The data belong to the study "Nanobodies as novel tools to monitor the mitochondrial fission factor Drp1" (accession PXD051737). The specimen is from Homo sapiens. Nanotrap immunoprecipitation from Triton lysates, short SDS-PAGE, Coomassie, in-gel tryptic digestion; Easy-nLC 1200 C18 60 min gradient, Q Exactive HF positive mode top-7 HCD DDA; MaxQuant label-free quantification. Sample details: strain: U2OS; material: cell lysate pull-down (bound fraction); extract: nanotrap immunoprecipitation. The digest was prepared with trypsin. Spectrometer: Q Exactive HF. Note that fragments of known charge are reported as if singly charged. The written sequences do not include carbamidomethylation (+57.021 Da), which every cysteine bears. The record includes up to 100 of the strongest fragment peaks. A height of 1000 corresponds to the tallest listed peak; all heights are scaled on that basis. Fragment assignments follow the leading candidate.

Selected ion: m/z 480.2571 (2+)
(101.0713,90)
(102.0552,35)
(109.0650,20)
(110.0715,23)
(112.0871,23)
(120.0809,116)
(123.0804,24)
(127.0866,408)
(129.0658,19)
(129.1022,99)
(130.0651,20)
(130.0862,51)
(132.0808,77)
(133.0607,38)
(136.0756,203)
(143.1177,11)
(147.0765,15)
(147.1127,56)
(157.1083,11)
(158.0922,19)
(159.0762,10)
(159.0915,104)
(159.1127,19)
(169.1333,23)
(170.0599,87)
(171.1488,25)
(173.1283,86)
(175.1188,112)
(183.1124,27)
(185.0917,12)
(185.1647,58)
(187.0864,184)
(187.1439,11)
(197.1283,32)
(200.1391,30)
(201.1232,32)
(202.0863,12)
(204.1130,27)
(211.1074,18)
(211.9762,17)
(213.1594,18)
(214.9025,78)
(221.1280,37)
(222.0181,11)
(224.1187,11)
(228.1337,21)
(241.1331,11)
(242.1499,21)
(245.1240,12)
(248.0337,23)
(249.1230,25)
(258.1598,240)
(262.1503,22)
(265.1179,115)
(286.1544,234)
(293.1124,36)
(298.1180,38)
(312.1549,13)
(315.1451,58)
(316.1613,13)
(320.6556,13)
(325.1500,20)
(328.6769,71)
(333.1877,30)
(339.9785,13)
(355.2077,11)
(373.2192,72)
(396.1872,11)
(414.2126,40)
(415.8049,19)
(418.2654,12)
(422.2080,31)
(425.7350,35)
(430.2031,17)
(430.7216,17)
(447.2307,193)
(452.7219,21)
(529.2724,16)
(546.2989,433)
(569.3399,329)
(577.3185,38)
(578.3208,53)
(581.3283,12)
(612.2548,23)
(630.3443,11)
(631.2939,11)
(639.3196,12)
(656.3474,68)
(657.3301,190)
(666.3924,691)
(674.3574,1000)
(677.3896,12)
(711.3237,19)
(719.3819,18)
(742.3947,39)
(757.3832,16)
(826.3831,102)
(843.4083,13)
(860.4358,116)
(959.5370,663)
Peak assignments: imm. Q (101.0713), imm. R-NH3 (112.0871), y1-H2O (157.1083), y1-NH3 (158.0922), imm. W (159.0915), y1 (175.1188), y4++ (224.1187), y2-NH3 (245.1240), a2 (258.1598), y2 (262.1503), b2 (286.1544), y3-NH3 (316.1613), y6-H2O++ (328.6769), y3 (333.1877), b3 (414.2126), y7-NH3++ (422.2080), y4-NH3 (430.2031), y7++ (430.7216), y4 (447.2307), y5-NH3 (529.2724), y5 (546.2989), y6-H2O (656.3474), y6-NH3 (657.3301), y6 (674.3574), y7-NH3 (843.4083), y7 (860.4358)
Sequences that fit: {"VWQVNASR": "firm, 99%"}
Share of listed intensity explained: 40% | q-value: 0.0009 | Measured neutral mass: 958.500 Da